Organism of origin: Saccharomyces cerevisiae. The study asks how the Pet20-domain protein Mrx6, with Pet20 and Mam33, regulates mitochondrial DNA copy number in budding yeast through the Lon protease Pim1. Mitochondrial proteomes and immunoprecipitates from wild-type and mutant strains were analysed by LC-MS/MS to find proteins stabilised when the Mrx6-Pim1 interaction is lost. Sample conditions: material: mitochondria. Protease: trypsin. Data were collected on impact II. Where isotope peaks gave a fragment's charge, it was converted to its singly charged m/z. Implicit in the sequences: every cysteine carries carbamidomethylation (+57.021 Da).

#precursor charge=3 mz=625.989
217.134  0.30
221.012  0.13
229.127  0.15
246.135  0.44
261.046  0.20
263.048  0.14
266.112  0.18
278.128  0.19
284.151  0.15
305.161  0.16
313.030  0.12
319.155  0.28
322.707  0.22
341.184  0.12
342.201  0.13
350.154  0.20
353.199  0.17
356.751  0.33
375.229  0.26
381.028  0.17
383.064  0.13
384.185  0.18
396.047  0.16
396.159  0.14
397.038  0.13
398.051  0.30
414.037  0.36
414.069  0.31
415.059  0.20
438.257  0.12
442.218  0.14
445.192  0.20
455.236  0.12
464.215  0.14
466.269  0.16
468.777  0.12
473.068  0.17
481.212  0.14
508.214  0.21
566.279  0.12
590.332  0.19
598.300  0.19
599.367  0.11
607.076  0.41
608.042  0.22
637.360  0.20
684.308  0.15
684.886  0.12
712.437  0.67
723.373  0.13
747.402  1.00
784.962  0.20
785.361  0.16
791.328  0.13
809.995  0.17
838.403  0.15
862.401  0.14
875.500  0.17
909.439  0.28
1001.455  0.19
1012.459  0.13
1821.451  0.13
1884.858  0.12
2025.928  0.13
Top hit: YTDQPEGPIYPLDVLR - 0.90
Modified residues: none; Formula: C86H130N20O27; Cleavages seen: 4 of 15; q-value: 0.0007; From protein: Arginine--tRNA ligase, mitochondrial (MSR1, P38714); Protein positions: 59-74; Precursor neutral mass: 1874.945 Da
Interpreted peaks: {"y6": 712.437, "y7": 875.500, "y7^2": 438.257, "y12^2": 684.886, "b4": 508.214, "b7": 791.328, "b9": 1001.455}